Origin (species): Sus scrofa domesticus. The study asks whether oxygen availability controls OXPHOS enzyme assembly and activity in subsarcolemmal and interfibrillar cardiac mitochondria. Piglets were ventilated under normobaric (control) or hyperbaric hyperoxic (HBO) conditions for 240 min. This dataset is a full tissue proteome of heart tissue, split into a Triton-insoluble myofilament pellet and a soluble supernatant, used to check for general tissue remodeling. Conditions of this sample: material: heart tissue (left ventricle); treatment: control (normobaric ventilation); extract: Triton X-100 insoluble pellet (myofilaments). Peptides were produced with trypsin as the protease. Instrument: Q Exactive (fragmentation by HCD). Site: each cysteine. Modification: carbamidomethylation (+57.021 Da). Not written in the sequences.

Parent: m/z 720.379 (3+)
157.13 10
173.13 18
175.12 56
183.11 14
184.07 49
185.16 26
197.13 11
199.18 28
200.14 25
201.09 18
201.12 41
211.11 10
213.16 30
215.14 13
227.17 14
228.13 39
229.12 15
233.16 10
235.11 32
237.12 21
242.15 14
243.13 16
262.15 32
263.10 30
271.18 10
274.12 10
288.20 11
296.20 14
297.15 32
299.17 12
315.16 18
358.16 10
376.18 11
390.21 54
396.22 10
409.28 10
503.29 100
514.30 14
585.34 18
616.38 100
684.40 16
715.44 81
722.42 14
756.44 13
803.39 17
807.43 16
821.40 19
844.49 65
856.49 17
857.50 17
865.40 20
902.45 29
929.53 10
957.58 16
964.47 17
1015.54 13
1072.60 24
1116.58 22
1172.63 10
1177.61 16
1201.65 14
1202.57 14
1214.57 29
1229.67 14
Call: INSVSSGLAEEDLEVLLQSR
Probability: 99%
Alternative assignments: none close
Modifications: none
Chemical formula: C91H155N25O35
Monoisotopic mass: 2158.1117 Da
Bond coverage: 12 of 19
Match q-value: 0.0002
Observed mass: 2158.115 Da
Labelled peaks:
157.13 10 ?
173.13 18 ?
175.12 56 y1
183.11 14 ?
184.07 49 ?
185.16 26 int(VL-CO)
197.13 11 ?
199.18 28 int(LL-CO)
200.14 25 a2
201.09 18 int(AE)
201.12 41 int(DL-CO)
211.11 10 b2-NH3
213.16 30 int(VL)
215.14 13 int(LE-CO)
227.17 14 int(LL)
228.13 39 b2
229.12 15 int(DL)
233.16 10 ?
235.11 32 ?
237.12 21 ?
242.15 14 int(LQ)
243.13 16 int(LE)
262.15 32 y2
263.10 30 ?
271.18 10 ?
274.12 10 ?
288.20 11 ?
296.20 14 ?
297.15 32 b3-H2O
299.17 12 ?
315.16 18 b3
358.16 10 int(EDL)
376.18 11 ?
390.21 54 y3
396.22 10 b4-H2O
409.28 10 ?
503.29 100 y4
514.30 14 ?
585.34 18 ?
616.38 100 y5
684.40 16 ?
715.44 81 y6
722.42 14 ?
756.44 13 ?
803.39 17 ?
807.43 16 ?
821.40 19 ?
844.49 65 y7
856.49 17 ?
857.50 17 ?
865.40 20 ?
902.45 29 ?
929.53 10 ?
957.58 16 y8
964.47 17 ?
1015.54 13 ?
1072.60 24 y9
1116.58 22 ?
1172.63 10 ?
1177.61 16 ?
1201.65 14 y10
1202.57 14 ?
1214.57 29 ?
1229.67 14 ?